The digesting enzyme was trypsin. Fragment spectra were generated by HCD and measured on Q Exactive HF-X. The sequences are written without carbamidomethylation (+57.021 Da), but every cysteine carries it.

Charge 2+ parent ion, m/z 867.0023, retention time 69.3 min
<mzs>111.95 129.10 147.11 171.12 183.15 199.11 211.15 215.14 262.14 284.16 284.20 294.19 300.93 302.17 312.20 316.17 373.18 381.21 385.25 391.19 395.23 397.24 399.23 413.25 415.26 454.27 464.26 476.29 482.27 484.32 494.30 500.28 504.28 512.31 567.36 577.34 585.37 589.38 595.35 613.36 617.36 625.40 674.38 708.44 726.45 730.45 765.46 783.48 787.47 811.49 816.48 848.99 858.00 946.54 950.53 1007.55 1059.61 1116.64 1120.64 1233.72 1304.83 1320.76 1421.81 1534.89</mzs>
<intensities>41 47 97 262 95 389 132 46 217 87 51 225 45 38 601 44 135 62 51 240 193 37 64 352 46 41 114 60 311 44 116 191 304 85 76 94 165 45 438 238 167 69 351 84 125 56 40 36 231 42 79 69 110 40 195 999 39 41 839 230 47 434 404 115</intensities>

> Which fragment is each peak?
- y1-H2O+, 129.10
- y1+, 147.11
- a2+, 171.12
- PL-CO internal, 183.15
- b2+, 199.11
- PL internal, 211.15
- LT internal, 215.14
- y2+, 262.14
- LTS-H2O internal, 284.16
- a3+, 284.20
- b3-H2O+, 294.19
- LTS internal, 302.17
- b3+, 312.20
- y3-H2O+, 373.18
- y3+, 391.19
- b4-H2O+, 395.23
- PLTS internal, 399.23
- b4+, 413.25
- LTSI internal, 415.26
- b5-H2O+, 482.27
- b5+, 500.28
- y4+, 504.28
- PLTSI internal, 512.31
- a6+, 585.37
- b6-H2O+, 595.35
- b6+, 613.36
- y11++, 617.36
- PLTSII internal, 625.40
- y6+, 674.38
- b7-H2O+, 708.44
- b7+, 726.45
- b8-H2O+, 765.46
- b8+, 783.48
- y7+, 787.47
- y15++, 816.48
- precursor-H2O++, 858.00
- b9+, 946.54
- y8+, 950.53
- y9+, 1007.55
- b11+, 1116.64
- y10+, 1120.64
- y11+, 1233.72
- y12+, 1320.76
- y13+, 1421.81
- y14+, 1534.89

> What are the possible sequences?
TPLTSIIGYLGLIEDK
Estimated probability: 99%

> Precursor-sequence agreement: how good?
The m/z should be 866.9902 in theory, so the error is +14.0 ppm.